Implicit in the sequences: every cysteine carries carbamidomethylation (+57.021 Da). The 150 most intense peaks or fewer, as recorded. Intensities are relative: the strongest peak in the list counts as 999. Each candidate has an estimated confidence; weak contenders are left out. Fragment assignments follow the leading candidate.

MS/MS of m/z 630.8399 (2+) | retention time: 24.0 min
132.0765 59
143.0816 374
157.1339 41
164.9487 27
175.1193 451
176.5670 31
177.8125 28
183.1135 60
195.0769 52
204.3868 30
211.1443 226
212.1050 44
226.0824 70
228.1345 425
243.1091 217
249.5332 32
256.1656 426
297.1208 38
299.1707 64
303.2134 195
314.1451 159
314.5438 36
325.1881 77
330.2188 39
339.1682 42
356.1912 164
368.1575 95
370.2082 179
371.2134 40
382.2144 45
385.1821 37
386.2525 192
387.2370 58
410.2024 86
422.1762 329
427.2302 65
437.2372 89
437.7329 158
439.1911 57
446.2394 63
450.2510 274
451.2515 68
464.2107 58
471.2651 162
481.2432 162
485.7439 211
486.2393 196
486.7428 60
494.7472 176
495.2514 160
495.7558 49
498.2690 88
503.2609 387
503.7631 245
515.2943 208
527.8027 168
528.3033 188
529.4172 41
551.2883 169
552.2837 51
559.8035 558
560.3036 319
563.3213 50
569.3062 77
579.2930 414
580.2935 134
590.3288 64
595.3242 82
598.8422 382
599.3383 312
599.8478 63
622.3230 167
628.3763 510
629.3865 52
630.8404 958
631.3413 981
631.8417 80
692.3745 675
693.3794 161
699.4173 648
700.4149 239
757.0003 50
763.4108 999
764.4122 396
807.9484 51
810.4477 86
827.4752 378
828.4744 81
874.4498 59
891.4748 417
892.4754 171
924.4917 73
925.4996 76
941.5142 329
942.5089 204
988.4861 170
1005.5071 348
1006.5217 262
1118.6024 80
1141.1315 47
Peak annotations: 143.08 b2 | 175.12 y1 | 228.13 internal-LN | 243.11 internal-NQ | 256.17 b3 | 299.17 internal-ALN | 303.21 y2 | 314.15 internal-NQA | 356.19 internal-LNQ | 370.21 b4 | 371.21 b4 13C | 382.21 y6²⁺ | 386.25 y3-CH4SO | 427.23 internal-ALNQ | 437.24 y7-H2O²⁺ | 437.73 y7-NH3²⁺ | 446.24 y7²⁺ | 450.25 y3 | 451.25 y3 13C | 471.27 y8-CH4SO²⁺ | 481.24 b5-NH3 | 494.75 y8-NH3²⁺ | 495.25 y8-NH3²⁺ 13C | 495.76 y8-NH3²⁺ 13C2 | 498.27 b5 | 503.26 y8²⁺ | 503.76 y8²⁺ 13C | 515.29 y4-CH4SO | 527.80 y9-CH4SO²⁺ | 528.30 y9-CH4SO²⁺ 13C | 551.29 b6-H2O | 552.28 b6-NH3 | 559.80 y9²⁺ | 560.30 y9²⁺ 13C | 563.32 y10-CH4SO²⁺ | 569.31 b6 | 579.29 y4 | 580.29 y4 13C | 595.32 y10²⁺ | 598.84 precursor-CH4SO²⁺ | 599.34 precursor-CH4SO²⁺ 13C | 622.32 precursor-NH3²⁺ | 628.38 y5-CH4SO | 630.84 precursor²⁺ | 631.34 precursor²⁺ 13C | 631.84 precursor²⁺ 13C2 | 692.37 y5 | 693.38 y5 13C | 699.42 y6-CH4SO | 700.41 y6-CH4SO 13C | 763.41 y6 | 764.41 y6 13C | 827.48 y7-CH4SO | 828.47 y7-CH4SO 13C | 874.45 y7-NH3 | 891.47 y7 | 892.48 y7 13C | 941.51 y8-CH4SO | 988.49 y8-NH3 | 1005.51 y8 | 1118.60 y9
Candidates, best first:
- AALNQALEM(+15.99)KR, probability 0.99
Formula: C52H93N17O17S
Matched intensity: 83%
Bond coverage: 10 of 10

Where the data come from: Material from Homo sapiens was analysed. HEK cell lysates AMPylated in vitro with HYPE variants and alkyne ATP probe, enrichment and tryptic digestion, LC-MS/MS on a Q Exactive. Experimental condition: method: LC-MS/MS Q Exactive. Proteins were proteolysed with trypsin. Fragmentation = HCD.